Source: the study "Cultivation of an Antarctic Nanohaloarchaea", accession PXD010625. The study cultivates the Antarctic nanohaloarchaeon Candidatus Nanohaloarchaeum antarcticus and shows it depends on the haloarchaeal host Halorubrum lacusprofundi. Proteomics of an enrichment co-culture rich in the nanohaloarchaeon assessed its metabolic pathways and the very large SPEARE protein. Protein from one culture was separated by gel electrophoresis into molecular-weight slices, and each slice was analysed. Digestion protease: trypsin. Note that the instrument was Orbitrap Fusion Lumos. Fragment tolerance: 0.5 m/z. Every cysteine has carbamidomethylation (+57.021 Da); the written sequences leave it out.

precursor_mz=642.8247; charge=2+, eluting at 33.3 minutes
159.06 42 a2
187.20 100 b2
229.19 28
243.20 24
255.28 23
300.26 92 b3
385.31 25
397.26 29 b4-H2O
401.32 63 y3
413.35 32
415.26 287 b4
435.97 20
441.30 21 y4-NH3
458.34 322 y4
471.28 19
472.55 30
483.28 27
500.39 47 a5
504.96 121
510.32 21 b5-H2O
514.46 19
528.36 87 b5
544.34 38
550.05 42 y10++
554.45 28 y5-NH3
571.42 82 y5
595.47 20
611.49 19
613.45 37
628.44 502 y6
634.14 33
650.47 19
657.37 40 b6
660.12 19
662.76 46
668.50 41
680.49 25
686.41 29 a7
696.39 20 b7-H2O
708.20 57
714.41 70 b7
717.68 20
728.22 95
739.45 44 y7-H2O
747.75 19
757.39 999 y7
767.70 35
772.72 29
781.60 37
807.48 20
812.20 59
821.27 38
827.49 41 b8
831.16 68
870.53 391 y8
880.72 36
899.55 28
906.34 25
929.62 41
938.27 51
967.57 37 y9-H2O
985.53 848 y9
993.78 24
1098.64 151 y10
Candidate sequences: {"DALDIEGLGPER": "near certain"}
PTMs: none | Monoisotopic mass: 1283.6357 Da | Bond coverage: 8 of 11 | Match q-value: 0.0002 | Residues the ladder does not order: D1-A2, P10-R12